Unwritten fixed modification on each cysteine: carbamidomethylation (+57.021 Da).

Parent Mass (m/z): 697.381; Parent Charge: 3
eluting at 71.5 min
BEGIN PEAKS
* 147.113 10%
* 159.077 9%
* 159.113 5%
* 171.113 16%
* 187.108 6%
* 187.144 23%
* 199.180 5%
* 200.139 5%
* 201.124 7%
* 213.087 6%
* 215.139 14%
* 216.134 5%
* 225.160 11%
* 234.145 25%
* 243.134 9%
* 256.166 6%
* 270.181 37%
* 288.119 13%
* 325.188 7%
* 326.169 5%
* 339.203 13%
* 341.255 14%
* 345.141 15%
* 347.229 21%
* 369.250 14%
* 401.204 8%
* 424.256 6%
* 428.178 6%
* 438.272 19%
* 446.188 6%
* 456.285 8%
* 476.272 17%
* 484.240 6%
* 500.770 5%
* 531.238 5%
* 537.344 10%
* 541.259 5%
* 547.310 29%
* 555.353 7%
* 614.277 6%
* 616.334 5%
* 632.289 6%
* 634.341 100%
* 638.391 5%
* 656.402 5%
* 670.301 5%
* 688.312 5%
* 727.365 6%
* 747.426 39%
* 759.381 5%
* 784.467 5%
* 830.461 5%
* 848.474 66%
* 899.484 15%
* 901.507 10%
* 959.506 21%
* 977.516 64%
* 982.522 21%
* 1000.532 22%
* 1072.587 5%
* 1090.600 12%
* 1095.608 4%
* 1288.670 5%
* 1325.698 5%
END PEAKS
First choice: IGVVSVTGADTLETLSAELSK (confident)
Modified residues: none
Chemical formula: C90H156N22O34
Matched intensity: 84%
Bond coverage: 17 of 20
Precursor neutral mass: 2089.121 Da
Fragment annotation: 147.113 (y1 +K), 234.145 (y2 +S), 347.229 (y3 +L), 476.272 (y4 +E), 547.310 (y5 +A), 634.341 (y6 +S), 747.426 (y7 +L), 848.474 (y8 +T), 977.516 (y9 +E), 1090.600 (y10 +L), 171.113 (b2 +IG), 270.181 (b3 +V), 369.250 (b4 +V), 456.285 (b5 +S), 555.353 (b6 +V), 656.402 (b7 +T), 899.484 (b10 +GAD), 1000.532 (b11 +T), 216.134 (y2-H2O), 616.334 (y6-H2O), 830.461 (y8-H2O), 959.506 (y9-H2O), 1072.587 (y10-H2O), 1288.670 (y12-H2O), 438.272 (b5-H2O), 537.344 (b6-H2O), 638.391 (b7-H2O), 982.522 (b11-H2O), 1095.608 (b12-H2O), 1325.698 (b14-H2O), 341.255 (a4), 159.077 (int. TG), 159.113 (int. VS-CO), 187.108 (int. VS), 187.144 (int. TL-CO), 201.124 (int. VT), 215.139 (int. TL), 243.134 (int. LE), 256.166 (int. GVV), 288.119 (int. ADT), 345.141 (int. TGAD), 401.204 (int. ADTL)

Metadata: Derived from Photorhabdus laumondii. Enzymatic digestion was performed using trypsin. Instrument used: Q Exactive.